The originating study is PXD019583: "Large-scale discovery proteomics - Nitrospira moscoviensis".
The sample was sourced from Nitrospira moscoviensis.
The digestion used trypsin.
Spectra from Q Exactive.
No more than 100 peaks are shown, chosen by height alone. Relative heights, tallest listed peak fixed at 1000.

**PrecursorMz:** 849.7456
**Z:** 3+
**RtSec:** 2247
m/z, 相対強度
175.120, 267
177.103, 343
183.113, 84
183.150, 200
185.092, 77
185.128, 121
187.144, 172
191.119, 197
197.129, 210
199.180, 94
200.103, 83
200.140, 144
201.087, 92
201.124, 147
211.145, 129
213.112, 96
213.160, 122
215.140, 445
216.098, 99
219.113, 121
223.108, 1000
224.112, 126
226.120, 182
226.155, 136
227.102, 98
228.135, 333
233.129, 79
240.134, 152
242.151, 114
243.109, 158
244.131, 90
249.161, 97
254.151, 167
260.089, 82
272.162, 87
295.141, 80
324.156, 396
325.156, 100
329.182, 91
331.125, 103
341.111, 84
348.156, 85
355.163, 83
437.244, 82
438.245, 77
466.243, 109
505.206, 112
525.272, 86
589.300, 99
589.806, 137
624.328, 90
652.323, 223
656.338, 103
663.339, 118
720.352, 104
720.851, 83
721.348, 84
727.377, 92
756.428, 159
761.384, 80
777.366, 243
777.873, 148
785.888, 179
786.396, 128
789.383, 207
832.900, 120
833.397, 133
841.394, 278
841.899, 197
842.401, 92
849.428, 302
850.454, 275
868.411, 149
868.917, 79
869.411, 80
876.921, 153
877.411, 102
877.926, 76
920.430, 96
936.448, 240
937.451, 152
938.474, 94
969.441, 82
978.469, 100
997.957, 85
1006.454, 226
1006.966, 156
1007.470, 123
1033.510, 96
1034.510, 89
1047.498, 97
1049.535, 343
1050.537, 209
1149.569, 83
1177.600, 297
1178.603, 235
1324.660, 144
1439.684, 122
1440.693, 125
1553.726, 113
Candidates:
1. INTHWHFLQFDNQASDGVITGF, confident, 99%
Intensity explained: 64%; Cleavages seen: 18 of 21; Source protein: Plastocyanin-like domain-containing protein (NITMOv2_3660, A0A0K2GHG0); Species: Nitrospira moscoviensis; Precursor neutral mass: 2546.215 Da; Specificity: one end was not made by the enzyme; Order not shown by the fragments: I1-N2, D16-G17, G21-F22
Identified fragments: [(187.144, "int IT-28"), (197.129, "int IT-18"), (200.103, "int QA"), (200.140, "a2"), (213.160, "int VI"), (215.140, "int IT"), (216.098, "int NT"), (223.108, "y2"), (224.112, "y2 isotope"), (228.135, "b2"), (242.151, "int LQ"), (243.109, "int NQ"), (254.151, "int ITG-18"), (260.089, "int SDG"), (272.162, "int ITG"), (324.156, "y3"), (325.156, "y3 isotope"), (329.182, "b3"), (331.125, "int ASDG"), (437.244, "y4"), (438.245, "a4"), (466.243, "b4"), (505.206, "int QFDN"), (525.272, "b8^2+"), (589.300, "b9^2+"), (589.806, "b9^2+ isotope"), (624.328, "a5"), (652.323, "b5"), (720.352, "b11^2+"), (720.851, "b11^2+ isotope"), (721.348, "b11^2+ 2nd isotope"), (761.384, "a6"), (777.366, "b12^2+"), (777.873, "b12^2+ isotope"), (789.383, "b6"), (832.900, "b13-17^2+"), (833.397, "b13-17^2+ isotope"), (841.394, "b13^2+"), (841.899, "b13^2+ isotope"), (842.401, "b13^2+ 2nd isotope"), (868.411, "b14-17^2+"), (868.917, "b14-17^2+ isotope"), (869.411, "b14-17^2+ 2nd isotope"), (876.921, "b14^2+"), (920.430, "b15^2+"), (936.448, "b7"), (937.451, "b7 isotope"), (969.441, "b16-17^2+"), (997.957, "b17-17^2+"), (1006.454, "b17^2+"), (1049.535, "b8"), (1050.537, "b8 isotope"), (1177.600, "b9"), (1178.603, "b9 isotope"), (1324.660, "b10"), (1439.684, "b11"), (1440.693, "b11 isotope"), (1553.726, "b12")]